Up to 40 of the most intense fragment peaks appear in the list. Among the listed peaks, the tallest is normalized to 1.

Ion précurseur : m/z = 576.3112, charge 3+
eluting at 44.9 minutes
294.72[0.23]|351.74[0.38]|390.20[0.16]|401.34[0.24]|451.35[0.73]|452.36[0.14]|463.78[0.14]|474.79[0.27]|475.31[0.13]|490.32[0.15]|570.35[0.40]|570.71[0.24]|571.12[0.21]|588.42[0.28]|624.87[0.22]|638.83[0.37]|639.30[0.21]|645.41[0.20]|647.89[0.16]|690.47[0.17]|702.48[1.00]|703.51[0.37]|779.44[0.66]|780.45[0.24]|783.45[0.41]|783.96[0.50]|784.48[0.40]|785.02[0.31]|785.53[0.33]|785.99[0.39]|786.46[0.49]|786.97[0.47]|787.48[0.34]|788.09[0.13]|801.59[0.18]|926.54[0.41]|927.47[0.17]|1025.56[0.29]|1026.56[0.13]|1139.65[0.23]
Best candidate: [TMTpro]-ANC[Carbamidomethyl]EFVGGHK[TMTpro]
Estimated confidence: confident, 99%
Formula: C63[13C]14H121N17[15N]4O21S
Calculated monoisotopic mass: 1725.9118 Da
Bond coverage: 7 of 9
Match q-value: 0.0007
Residues whose order the peaks leave open: A1-N2, C3-E4
Ion assignments: 451.35 [y1 +K[TMTpro]]; 588.42 [y2 +H]; 294.72 [y2 2+]; 645.41 [y3 +G]; 702.48 [y4 +G]; 351.74 [y4 2+]; 801.59 [y5 +V]; 401.34 [y5 2+]; 474.79 [y6 2+ +F]; 490.32 [b2 +[TMTpro]-AN]; 779.44 [b4 +C[Carbamidomethyl]E]; 390.20 [b4 2+]; 926.54 [b5 +F]; 463.78 [b5 2+]; 1025.56 [b6 +V]; 1139.65 [b8 +GG]; 638.83 [b9 2+ +H]; 452.36 [y1 isotope]; 703.51 [y4 isotope]; 780.45 [b4 isotope]; 927.47 [b5 isotope]; 1026.56 [b6 isotope]

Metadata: Organism: Macaca mulatta. The sample: run type: fraction series; material: seminal fluid; mixed conditions: pre-THC, moderate THC, heavy THC and post-discontinuation samples plus pooled reference. Proteolytic enzyme: trypsin. Instrument for these spectra: Orbitrap Fusion. Fragment m/z values are accurate only to about 0.5.